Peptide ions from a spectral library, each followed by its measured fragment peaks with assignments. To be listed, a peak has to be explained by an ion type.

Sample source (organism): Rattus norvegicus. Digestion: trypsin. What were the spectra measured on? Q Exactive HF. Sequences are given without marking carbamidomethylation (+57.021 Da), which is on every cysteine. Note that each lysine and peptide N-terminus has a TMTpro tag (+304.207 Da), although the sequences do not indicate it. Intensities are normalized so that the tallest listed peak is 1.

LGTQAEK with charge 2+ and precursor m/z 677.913
305.215[0.90] "cleaved tag"
390.304[0.33] "a1"
418.298[0.81] "b1"
451.320[0.99] "y1"
475.320[0.24] "b2"
548.373[0.12] "a3"
576.368[0.33] "b3"
580.362[0.37] "y2"
651.400[0.61] "y3"
668.909[0.24] "precursor-18(2+)"
669.399[0.12] "precursor-17(2+)"
686.414[0.08] "b4-18"
704.427[0.53] "b4"
747.467[0.08] "a5"
762.437[0.10] "y4-17"
775.464[0.49] "b5"
779.458[0.28] "y4"
880.506[0.21] "y5"
904.506[0.66] "b6"
937.529[1.00] "y6"
Chance of being right: 99%

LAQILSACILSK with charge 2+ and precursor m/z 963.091
305.215[0.13] "cleaved tag"
390.304[0.09] "a1"
418.299[0.27] "b1"
451.320[0.19] "y1"
489.336[0.17] "b2"
538.352[0.24] "y2"
589.400[0.04] "a3"
617.395[0.35] "b3"
651.437[0.19] "y3"
702.484[0.06] "a4"
730.479[0.33] "b4"
764.521[0.08] "y4"
843.563[0.26] "b5"
912.582[0.04] "b6-18"
924.552[0.15] "y5"
930.595[0.12] "b6"
954.088[0.02] "precursor-18(2+)"
983.622[0.08] "b7-18"
995.589[0.13] "y6"
1001.632[0.09] "b7"
1082.622[0.25] "y7"
1133.669[0.04] "a8"
1161.664[0.14] "b8"
1195.705[0.20] "y8"
1274.748[0.11] "b9"
1308.791[0.08] "y9"
1387.833[0.10] "b10"
1436.849[0.06] "y10"
1474.867[0.04] "b11"
1507.886[0.10] "y11"
1925.177[1.00] "precursor"
Chance of being right: 99%

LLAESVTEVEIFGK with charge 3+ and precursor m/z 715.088
120.081[0.34] "imm(F)"
183.113[0.11] "VT-18 internal"
201.124[0.09] "VT internal"
213.087[0.07] "TE-18 internal"
229.119[0.13] "EV internal"
231.098[0.15] "TE internal"
305.215[0.18] "cleaved tag"
418.299[0.20] "b1"
451.320[0.75] "y1"
508.342[1.00] "y2"
531.383[0.27] "b2"
602.420[0.30] "b3"
655.411[0.96] "y3"
731.463[0.71] "b4"
768.495[0.29] "y4"
800.484[0.61] "b5-18"
818.495[0.78] "b5"
879.527[0.06] "y5-18"
897.542[0.19] "y5"
899.553[0.51] "b6-18"
917.564[0.39] "b6"
1000.601[0.99] "b7-18"
1018.612[0.43] "b7"
1129.644[0.39] "b8-18"
1147.655[0.33] "b8"
1246.724[0.08] "b9"
1375.767[0.12] "b10"
Chance of being right: 99%